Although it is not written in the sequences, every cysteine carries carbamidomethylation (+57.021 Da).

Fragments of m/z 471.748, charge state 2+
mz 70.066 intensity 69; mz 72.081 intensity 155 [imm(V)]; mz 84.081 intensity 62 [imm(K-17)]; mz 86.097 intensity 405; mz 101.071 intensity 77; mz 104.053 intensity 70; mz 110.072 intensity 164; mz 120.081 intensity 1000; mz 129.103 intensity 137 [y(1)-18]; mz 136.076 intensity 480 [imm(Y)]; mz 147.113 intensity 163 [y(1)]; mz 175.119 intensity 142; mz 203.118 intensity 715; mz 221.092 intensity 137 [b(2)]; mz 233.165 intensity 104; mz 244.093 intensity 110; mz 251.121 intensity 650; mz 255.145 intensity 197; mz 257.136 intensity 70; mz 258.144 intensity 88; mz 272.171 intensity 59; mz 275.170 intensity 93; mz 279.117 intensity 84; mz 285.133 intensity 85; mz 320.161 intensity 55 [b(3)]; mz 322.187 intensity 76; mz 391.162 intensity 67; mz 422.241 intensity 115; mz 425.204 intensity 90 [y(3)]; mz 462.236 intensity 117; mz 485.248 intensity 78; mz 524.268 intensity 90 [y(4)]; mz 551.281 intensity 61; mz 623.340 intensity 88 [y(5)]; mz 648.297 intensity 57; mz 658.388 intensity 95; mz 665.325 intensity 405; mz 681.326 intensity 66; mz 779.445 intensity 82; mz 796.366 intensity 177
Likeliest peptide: YGVVVYDK, 90%
Elemental formula: C45H67N9O13 | Calculated monoisotopic mass: 941.4858 Da | Bond coverage: 5 of 7 | Observed mass: 941.481 Da
Further peaks fit a co-eluting peptide: FMNEFQK, charge 2, m/z 472.22; its peaks: y(2) at 275.170, b(2) at 279.117, y(3) at 422.241, y(4) at 551.281, y(5) at 665.325, y(6) at 796.366

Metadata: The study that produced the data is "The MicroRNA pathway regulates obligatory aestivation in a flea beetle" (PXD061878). This one is from Psylliodes chrysocephalus. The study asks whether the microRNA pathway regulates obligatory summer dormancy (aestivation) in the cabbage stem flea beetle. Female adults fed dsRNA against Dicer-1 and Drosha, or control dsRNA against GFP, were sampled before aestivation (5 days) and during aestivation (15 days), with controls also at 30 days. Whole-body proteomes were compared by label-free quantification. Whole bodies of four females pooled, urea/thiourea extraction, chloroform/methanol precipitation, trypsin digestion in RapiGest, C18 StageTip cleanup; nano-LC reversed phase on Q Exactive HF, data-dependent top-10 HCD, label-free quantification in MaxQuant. Conditions of this sample: material: whole body, adult females (pool of 4). The digestion used trypsin. Fragmentation | HCD.